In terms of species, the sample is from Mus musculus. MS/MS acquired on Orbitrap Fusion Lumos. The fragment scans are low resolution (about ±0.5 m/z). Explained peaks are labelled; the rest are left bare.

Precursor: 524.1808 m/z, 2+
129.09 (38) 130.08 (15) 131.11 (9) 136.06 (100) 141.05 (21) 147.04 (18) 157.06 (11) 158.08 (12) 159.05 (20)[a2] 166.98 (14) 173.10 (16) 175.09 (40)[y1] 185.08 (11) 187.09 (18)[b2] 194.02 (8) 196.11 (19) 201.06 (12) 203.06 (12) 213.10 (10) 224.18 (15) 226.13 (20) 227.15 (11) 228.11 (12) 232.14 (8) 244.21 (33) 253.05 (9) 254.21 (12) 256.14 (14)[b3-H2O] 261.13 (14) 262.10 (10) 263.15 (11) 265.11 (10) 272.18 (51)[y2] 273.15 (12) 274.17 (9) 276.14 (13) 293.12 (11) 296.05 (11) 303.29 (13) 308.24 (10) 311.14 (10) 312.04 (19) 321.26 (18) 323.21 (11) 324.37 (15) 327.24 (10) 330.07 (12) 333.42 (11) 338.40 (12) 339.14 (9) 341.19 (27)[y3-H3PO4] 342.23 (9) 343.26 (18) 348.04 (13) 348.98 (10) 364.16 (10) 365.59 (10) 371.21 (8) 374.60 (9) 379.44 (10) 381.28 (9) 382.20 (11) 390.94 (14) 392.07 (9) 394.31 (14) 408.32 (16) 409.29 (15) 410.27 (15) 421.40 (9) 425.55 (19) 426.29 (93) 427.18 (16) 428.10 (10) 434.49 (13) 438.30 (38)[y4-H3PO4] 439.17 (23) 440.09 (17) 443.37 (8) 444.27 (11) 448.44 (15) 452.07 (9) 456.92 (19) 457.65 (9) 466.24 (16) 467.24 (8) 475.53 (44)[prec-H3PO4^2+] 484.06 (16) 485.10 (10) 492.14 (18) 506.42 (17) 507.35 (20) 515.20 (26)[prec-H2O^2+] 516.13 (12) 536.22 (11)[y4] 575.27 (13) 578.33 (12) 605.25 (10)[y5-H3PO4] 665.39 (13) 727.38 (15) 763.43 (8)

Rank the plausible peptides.
ADSAS(+79.97)PS(+79.97)PR [probable, 85%]; or ADS(+79.97)ASPS(+79.97)PR [unlikely, 10%]

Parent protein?
G protein-regulated inducer of neurite outgrowth 1 (Gprin1, Q3UNH4), residues 616 to 624.

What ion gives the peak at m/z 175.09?
m/z 175.09, ion y1, the last residue (R), charge 1+.

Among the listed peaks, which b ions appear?
b2.